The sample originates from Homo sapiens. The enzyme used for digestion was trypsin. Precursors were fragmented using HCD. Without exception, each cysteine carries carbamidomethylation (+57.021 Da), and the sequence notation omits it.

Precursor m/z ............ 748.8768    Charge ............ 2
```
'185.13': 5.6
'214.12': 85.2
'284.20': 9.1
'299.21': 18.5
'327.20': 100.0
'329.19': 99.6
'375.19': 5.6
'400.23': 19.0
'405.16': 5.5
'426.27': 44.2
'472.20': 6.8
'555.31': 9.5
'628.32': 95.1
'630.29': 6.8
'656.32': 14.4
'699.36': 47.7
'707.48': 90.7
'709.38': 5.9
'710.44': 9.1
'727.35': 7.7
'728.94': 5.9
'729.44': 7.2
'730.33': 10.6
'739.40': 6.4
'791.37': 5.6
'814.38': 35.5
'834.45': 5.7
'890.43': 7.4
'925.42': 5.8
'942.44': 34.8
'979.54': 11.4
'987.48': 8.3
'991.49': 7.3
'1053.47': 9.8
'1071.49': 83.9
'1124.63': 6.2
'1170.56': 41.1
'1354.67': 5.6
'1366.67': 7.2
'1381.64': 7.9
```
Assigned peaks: 329.19 y3+, 400.23 y4+, 628.32 y6+, 699.36 y7+, 814.38 y8+, 942.44 y9+, 1071.49 y10+, 1170.56 y11+, 1354.67 y13+, 214.12 b2+, 327.20 b3+, 426.27 b4+, 555.31 b5+, 925.42 y9-NH3+, 1053.47 y10-H2O+, 299.21 a3+, 185.13 int AL, 284.20 int ALV, 472.20 int VEQD
Peptide: [+43.0058]-VALVEQDAPMAPGR - almost certain
Modifications: carbamylation on the N-terminus; Mass error: -4.2 ppm; Explained intensity: 76%; Backbone bonds with an ion: 10 of 13; Source protein: Progesterone receptor (PGR, P06401); Location: 280-293